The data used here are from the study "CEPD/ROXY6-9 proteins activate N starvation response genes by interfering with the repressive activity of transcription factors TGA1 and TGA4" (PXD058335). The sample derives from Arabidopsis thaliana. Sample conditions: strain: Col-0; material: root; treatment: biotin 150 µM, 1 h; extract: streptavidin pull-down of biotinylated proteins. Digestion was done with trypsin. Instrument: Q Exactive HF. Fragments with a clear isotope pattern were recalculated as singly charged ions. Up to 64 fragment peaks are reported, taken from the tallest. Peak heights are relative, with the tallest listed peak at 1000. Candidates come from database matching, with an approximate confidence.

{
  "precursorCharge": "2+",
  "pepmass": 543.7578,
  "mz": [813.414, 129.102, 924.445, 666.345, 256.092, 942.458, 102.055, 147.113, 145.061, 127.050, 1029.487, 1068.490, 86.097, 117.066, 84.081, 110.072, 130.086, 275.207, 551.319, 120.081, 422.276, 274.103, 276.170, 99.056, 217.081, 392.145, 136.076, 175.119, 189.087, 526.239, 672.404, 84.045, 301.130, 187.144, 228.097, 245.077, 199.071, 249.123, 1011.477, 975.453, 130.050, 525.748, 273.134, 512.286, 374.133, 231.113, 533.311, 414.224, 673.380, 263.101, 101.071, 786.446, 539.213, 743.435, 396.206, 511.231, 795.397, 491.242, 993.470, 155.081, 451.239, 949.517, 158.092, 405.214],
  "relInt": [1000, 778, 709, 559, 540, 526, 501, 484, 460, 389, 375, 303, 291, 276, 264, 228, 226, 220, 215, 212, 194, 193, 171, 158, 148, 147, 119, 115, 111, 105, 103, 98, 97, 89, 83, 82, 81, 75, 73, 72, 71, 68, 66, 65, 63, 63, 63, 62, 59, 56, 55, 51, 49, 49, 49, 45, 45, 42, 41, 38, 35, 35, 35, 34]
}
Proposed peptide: GSEFDEFKK 99%
Molecular formula: C49H71N11O17 | Matched intensity: 77% | Cleavages seen: 8 of 8 | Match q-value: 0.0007 | Measured neutral mass: 1085.501 Da | Order not shown by the fragments: none
Assignments: 147.113 is y1; 275.207 is y2; 422.276 is y3; 551.319 is y4; 666.345 is y5; 813.414 is y6; 942.458 is y7; 1029.487 is y8; 145.061 is b2; 274.103 is b3; 129.102 is y1-H2O; 130.086 is y1-NH3; 533.311 is y4-H2O; 795.397 is y6-H2O; 924.445 is y7-H2O; 1011.477 is y8-H2O; 127.050 is b2-H2O; 256.092 is b3-H2O; 117.066 is a2; 189.087 is internal SE-CO; 199.071 is internal SE-H2O; 217.081 is internal SE; 245.077 is internal DE; 263.101 is internal FD; 276.170 is internal FK; 374.133 is internal EFD-H2O; 392.145 is internal EFD; 405.214 is internal EFK; 539.213 is internal FDEF; 84.045 is E-H2O immonium; 84.081 is K-NH3 immonium; 102.055 is E immonium; 120.081 is F immonium